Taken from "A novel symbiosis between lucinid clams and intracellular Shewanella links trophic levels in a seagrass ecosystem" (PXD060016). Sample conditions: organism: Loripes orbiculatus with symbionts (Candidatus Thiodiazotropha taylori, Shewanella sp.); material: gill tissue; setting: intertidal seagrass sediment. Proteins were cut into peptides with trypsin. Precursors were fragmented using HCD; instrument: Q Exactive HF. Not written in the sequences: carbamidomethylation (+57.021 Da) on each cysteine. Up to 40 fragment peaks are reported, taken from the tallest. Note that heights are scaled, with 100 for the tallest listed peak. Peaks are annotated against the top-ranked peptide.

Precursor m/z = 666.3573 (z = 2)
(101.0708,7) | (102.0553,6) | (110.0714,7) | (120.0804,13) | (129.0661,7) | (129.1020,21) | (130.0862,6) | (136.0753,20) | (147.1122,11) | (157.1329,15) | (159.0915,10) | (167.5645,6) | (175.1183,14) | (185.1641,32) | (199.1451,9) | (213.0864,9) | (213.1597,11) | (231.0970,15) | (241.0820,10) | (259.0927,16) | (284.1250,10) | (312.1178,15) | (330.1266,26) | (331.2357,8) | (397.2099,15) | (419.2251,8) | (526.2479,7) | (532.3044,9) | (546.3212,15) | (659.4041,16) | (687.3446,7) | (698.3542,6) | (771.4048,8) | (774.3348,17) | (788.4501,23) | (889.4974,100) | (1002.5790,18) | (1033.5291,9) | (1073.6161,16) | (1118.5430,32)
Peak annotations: 147.1122 [y1 +K], 331.2357 [y3 +LA], 546.3212 [y5 +SQ], 659.4041 [y6 +L], 788.4501 [y7 +E], 889.4974 [y8 +T], 1002.5790 [y9 +I], 1073.6161 [y10 +A], 259.0927 [b2 +EE], 330.1266 [b3 +A], 129.1020 [y1-H2O], 130.0862 [y1-NH3], 241.0820 [b2-H2O], 312.1178 [b3-H2O], 526.2479 [b5-H2O], 102.0553 [a1], 231.0970 [a2], 101.0708 [imm(Q)]
Peptide call: EEAITELSQLAK (99%)
Elemental formula: C57H98N14O22; Calculated mass: 1330.6980 Da; Explained intensity: 55%; Bonds covered: 8 of 11; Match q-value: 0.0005; Protein: Small ribosomal subunit protein bS6 (rpsF, A0A9E4T4D9); Location: 93-104; Neutral mass: 1330.700 Da; Order not fixed by the main ion series: S8-Q9, L10-A11